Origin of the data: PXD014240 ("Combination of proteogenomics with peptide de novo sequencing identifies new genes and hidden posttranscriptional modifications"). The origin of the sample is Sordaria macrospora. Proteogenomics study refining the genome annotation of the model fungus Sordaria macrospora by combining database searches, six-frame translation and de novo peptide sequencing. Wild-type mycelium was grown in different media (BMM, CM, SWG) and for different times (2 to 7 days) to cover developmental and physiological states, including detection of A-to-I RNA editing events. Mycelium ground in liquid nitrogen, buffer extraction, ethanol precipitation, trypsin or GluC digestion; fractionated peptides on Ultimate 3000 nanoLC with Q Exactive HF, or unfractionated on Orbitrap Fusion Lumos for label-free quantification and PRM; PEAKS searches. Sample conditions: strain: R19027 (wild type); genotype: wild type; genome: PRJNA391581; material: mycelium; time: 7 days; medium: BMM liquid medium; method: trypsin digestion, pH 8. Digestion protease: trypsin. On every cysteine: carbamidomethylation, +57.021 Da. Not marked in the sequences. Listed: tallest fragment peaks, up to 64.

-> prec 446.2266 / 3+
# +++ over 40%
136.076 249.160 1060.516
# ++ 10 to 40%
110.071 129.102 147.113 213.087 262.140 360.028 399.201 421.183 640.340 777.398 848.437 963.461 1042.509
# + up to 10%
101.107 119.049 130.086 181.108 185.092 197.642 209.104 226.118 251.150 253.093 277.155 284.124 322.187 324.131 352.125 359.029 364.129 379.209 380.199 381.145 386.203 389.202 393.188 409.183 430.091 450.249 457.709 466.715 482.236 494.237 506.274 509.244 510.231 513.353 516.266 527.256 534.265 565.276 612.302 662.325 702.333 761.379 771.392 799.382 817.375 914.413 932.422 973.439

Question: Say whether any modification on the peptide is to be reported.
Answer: No modification to report.

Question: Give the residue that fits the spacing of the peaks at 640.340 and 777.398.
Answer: The observed gap, 137.058, agrees with the residue mass of histidine (H), 137.059.

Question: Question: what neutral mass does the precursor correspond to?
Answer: Computed: 1335.658 Da. Method: (m/z − 1.00728) × 3.

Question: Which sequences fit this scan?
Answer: LYPDAHIQHDK - 99%

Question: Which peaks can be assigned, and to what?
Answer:
136.076  immonium Y
1060.516  y9
249.160  a2
848.437  y7
640.340  y5
213.087  PD internal
262.140  y2
777.398  y6
110.071  immonium H
963.461  y8
399.201  y3
1042.509  y9-H2O
129.102  y1-H2O
421.183  PDAH internal
147.113  y1
482.236  y8 2+
527.256  y4
534.265  PDAHI internal
277.155  b2
389.202  y6 2+
284.124  PDA internal
130.086  y1-NH3
209.104  AH internal
662.325  PDAHIQ internal
510.231  y4-NH3
253.093  HD internal
185.092  PD-CO internal
509.244  y4-H2O
494.237  IQHD internal
379.209  HIQ internal
181.108  AH-CO internal
322.187  AHI internal
324.131  DAH internal
516.266  HIQH internal
450.249  AHIQ internal
251.150  HI internal
101.107  immonium K
380.199  y6-H2O 2+

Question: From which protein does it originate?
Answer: RNA helicase (SMACR_04342, A0A8S9A3V3), residues 316 to 326.

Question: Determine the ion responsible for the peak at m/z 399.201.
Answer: That's y3 at m/z 399.201, in other words the last 3 residues (HDK), charge 1+.

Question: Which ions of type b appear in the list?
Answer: b2.